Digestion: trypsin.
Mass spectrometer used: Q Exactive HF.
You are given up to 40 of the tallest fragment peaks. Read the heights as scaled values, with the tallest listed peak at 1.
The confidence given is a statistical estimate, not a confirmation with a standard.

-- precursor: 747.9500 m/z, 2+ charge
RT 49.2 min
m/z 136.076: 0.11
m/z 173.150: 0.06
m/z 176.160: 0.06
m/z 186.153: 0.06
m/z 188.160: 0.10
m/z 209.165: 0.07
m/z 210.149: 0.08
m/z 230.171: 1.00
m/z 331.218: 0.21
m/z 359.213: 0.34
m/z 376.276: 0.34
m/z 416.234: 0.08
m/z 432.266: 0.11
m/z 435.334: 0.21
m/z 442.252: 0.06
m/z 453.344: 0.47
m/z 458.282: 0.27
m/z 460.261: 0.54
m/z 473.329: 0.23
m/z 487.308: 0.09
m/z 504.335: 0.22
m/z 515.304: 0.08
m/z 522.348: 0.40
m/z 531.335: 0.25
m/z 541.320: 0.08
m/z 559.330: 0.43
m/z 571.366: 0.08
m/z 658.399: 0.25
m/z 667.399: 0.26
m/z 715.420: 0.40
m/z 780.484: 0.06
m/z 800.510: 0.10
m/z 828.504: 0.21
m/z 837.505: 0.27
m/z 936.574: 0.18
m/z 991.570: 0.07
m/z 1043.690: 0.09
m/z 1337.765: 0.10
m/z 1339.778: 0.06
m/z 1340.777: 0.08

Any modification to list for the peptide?
Yes. What should be reported: a TMT 6/10/11-plex tag on the N-terminus and a TMT 6/10/11-plex tag on K9.

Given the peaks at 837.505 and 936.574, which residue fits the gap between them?
The distance between the peaks is 99.069, which fits the residue mass of valine (V), 99.068.

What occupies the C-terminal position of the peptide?
Lysine (K).

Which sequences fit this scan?
(+229.16)-ETVVGLYQK(+229.16) - 99%

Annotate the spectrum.
- 376.276: y1
- 504.335: y2
- 667.399: y3
- 780.484: y4
- 837.505: y5
- 936.574: y6
- 359.213: b1
- 460.261: b2
- 559.330: b3
- 658.399: b4
- 715.420: b5
- 828.504: b6
- 991.570: b7
- 487.308: y2-NH3
- 442.252: b2-H2O
- 541.320: b3-H2O
- 331.218: a1
- 432.266: a2
- 531.335: a3
- 800.510: a6
- 136.076: imm Y
- 230.171: cleaved tag